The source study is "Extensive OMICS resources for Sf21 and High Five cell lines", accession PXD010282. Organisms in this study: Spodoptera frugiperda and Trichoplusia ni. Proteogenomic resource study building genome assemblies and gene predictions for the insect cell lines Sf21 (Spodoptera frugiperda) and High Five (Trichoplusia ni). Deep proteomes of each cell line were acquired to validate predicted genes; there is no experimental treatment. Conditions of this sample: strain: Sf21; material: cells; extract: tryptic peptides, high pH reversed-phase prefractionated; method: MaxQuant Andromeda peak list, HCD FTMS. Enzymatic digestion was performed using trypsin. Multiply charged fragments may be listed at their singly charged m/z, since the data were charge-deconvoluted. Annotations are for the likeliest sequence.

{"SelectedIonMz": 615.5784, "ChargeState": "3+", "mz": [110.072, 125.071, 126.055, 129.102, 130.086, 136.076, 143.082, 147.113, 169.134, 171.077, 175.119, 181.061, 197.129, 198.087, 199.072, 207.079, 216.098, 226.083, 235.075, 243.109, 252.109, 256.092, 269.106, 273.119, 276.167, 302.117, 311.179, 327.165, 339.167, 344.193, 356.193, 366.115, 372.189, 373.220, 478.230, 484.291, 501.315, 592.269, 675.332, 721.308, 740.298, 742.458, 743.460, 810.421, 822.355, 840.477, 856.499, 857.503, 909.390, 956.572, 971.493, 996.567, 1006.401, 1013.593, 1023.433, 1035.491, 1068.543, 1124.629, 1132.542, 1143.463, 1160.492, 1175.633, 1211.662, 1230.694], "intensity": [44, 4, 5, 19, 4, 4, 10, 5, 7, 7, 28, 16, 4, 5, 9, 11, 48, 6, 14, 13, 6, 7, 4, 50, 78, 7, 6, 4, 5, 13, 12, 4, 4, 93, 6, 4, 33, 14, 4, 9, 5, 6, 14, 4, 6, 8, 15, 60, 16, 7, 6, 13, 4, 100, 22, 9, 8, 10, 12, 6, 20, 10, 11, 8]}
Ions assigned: y1 (175.12) | y2 (276.17) | y4 (478.23) | y5 (592.27) | y6 (721.31) | y7 (822.36) | y8 (909.39) | y9 (1023.43) | y10 (1160.49) | b2 (235.08) | b3 (366.12) | y9-NH3 (1006.40) | y10-NH3 (1143.46) | b2-CH4SO (171.08) | b3-CH4SO (302.12) | a2 (207.08) | H immonium (110.07)
Ranked matches:
  M(ox)SMTSMHNSTENSDTR - 0.95
  MSM(ox)TSMHNSTENSDTR - 0.05
PTMs: oxidation on M1
Molecular formula: C68H113N23O31S3
Calculated monoisotopic mass: 1843.7135 Da
Error: -0.1 ppm
Bond coverage: 11 of 15
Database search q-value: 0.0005
Measured neutral mass: 1843.713 Da
Order taken from the database: M1-S2, T4-M6, S13-D14